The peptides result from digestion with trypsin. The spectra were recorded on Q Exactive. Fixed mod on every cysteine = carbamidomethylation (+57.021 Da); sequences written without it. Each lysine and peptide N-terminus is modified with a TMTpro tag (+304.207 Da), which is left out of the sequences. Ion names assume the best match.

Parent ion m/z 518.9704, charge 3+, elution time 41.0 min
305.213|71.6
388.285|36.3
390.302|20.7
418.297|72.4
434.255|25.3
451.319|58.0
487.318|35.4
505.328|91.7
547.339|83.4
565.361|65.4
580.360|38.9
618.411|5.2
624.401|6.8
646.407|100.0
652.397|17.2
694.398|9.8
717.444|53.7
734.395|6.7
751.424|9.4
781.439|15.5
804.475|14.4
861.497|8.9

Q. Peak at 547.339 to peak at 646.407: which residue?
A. Taking the difference yields 99.068, in agreement with valine (V), residue mass 99.068.

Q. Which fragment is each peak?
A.
m/z 451.32: y1 +K
m/z 565.36: y2 +N
m/z 694.40: y3 +E
m/z 751.42: y4 +G
m/z 434.26: b1 +E
m/z 547.34: b2 +L
m/z 646.41: b3 +V
m/z 717.44: b4 +A
m/z 804.48: b5 +S
m/z 861.50: b6 +G
m/z 734.40: y4-NH3
m/z 618.41: a3
m/z 305.21: cleaved tag

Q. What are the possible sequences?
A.
1) ELVASGENK - 99%

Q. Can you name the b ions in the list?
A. b1, b2, b3, b4, b5 and b6.

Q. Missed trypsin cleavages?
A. No missed sites.

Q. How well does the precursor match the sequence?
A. By calculation the m/z is 518.9709, which means an error of -1.1 ppm.

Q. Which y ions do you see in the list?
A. y1, y2, y3 and y4.